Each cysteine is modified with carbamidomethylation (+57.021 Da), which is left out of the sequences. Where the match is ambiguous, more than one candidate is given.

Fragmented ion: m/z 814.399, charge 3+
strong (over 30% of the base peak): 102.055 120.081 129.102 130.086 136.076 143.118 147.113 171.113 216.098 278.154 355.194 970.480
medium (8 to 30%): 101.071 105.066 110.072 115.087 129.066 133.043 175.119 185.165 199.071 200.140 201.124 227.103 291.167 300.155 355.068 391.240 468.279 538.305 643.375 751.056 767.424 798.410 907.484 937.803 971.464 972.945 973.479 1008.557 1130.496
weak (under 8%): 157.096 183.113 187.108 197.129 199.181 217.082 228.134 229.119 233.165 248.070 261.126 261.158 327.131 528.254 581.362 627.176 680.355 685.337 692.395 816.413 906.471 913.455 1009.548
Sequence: GLEPEKIIGATDSCGDLM[Oxidation]FLMK
Est. probability: 99%
Modifications: oxidation on M18
Intensity explained: 67%
Bonds covered: 13 of 21
Protein's organism: Homo sapiens
Observed mass: 2440.175 Da
Order taken from the database: G1-L2, P4-I7, I8-A10, T11-S13
Annotated peaks: 147.113 is y_1+; 278.154 is y_2+; 391.240 is y_3+; 538.305 is y_4+; 685.337 is y_5+; 798.410 is y_6+; 913.455 is y_7+; 970.480 is y_8+; 1130.496 is y_9+; 171.113 is b_2+; 300.155 is b_3+; 767.424 is b_7+; 1008.557 is b_10+; 129.102 is y_1-H2O+; 130.086 is y_1-NH3+; 261.126 is y_2-NH3+; 906.471 is y_8-CH4SO+; 143.118 is a_2+; 101.071 is internal GA-CO; 129.066 is internal GA; 199.071 is internal TD-H2O; 201.124 is internal DL-CO; 217.082 is internal TD; 227.103 is internal EP; 229.119 is internal DL; 233.165 is internal FL-CO; 248.070 is internal SC; 261.158 is internal FL; 355.194 is internal PEK; 468.279 is internal PEKI; 581.362 is internal PEKII; 102.055 is imm E; 120.081 is imm F; 133.043 is imm C(cam)

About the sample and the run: The biological material was derived from Homo sapiens. Sample details: strain: primary erythroid progenitor (CFU-E) cells; material: whole cell lysate; clinical group: healthy donor; treatment: unstimulated, growth factor deprived; method: label-free LC-MS/MS, Q Exactive. The protease used was trypsin. These are HCD spectra.